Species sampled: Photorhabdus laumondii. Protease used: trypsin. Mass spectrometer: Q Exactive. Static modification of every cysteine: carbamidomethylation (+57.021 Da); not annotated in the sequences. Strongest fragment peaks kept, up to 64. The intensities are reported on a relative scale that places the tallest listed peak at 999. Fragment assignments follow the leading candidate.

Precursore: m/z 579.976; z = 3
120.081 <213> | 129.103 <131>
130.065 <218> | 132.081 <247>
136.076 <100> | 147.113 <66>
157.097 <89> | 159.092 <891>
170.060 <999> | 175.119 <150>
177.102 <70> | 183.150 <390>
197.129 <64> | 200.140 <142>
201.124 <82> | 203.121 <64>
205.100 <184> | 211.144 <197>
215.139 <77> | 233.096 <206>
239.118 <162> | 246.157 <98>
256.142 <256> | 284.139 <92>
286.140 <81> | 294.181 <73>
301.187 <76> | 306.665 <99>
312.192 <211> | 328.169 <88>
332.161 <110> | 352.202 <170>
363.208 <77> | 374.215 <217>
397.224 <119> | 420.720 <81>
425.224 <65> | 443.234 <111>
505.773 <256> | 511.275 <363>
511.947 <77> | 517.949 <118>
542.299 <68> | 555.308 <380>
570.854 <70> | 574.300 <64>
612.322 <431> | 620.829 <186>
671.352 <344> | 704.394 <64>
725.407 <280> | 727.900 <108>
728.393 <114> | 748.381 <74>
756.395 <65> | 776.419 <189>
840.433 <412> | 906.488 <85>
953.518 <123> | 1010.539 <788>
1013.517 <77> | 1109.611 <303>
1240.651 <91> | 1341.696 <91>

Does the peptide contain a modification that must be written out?
Negative.

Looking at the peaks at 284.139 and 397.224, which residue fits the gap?
It works out to 113.085, which fits leucine or isoleucine (L/I) (residue mass 113.084).

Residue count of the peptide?
Number of residues: 15.

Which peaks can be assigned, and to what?
int(VG-CO) 129.103
int(VG) 157.097
W immonium 159.092
y1 175.119
int(PL-CO) 183.150
int(LT-H2O) 197.129
int(TM-CO) 205.100
int(PL) 211.144
int(LT) 215.139
int(TM) 233.096
int(TH) 239.118
y2 246.157
y4++ 256.142
b2 284.139
int(GLD) 286.140
int(PLT-H2O) 294.181
y5++ 306.665
int(PLT) 312.192
int(TMV) 332.161
int(LTH) 352.202
y6++ 363.208
y3 374.215
b3 397.224
y7++ 420.720
int(PLTM) 443.234
y9++ 505.773
y4 511.275
y14+++ 517.949
int(PLTMV) 542.299
y10++ 555.308
p-NH3+++ 574.300
y5 612.322
y11++ 620.829
y12++ 671.352
y6 725.407
y13++ 727.900
y13++ iso1 728.393
y14++ 776.419
y7 840.433
y8 953.518
y9 1010.539
b9 1013.517
y10 1109.611
y11 1240.651
y12 1341.696

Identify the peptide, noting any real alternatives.
WPLTMVGLDLTHQAR [almost certain]